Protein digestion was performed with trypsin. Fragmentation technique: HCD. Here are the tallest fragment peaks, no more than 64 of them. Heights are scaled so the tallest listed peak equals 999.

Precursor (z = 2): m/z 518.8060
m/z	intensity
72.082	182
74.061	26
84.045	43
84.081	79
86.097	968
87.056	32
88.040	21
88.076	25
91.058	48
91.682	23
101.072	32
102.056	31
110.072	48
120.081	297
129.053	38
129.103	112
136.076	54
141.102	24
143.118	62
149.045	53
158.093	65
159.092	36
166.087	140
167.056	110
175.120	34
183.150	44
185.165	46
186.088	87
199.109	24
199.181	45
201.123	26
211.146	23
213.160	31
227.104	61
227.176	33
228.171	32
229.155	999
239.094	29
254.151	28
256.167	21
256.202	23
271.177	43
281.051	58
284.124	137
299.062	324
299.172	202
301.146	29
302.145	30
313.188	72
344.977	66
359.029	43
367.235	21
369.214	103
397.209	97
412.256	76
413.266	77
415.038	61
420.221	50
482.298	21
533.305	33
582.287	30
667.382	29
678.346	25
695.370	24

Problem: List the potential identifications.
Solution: NALLPEGIPL
Probability correct: 0.98
Other contenders: none in contention

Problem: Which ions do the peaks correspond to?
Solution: [(84.05, "imm E-H2O"), (86.10, "imm L/I"), (87.06, "a1"), (102.06, "imm E"), (158.09, "a2"), (186.09, "b2"), (199.11, "PE-CO internal"), (199.18, "LL-CO internal"), (211.15, "y2-H2O"), (227.10, "PE internal"), (227.18, "LL internal"), (229.16, "y2"), (271.18, "a3"), (284.12, "PEG internal"), (299.17, "b3"), (397.21, "LPEG internal"), (412.26, "b4"), (667.38, "a7"), (678.35, "b7-NH3"), (695.37, "b7")]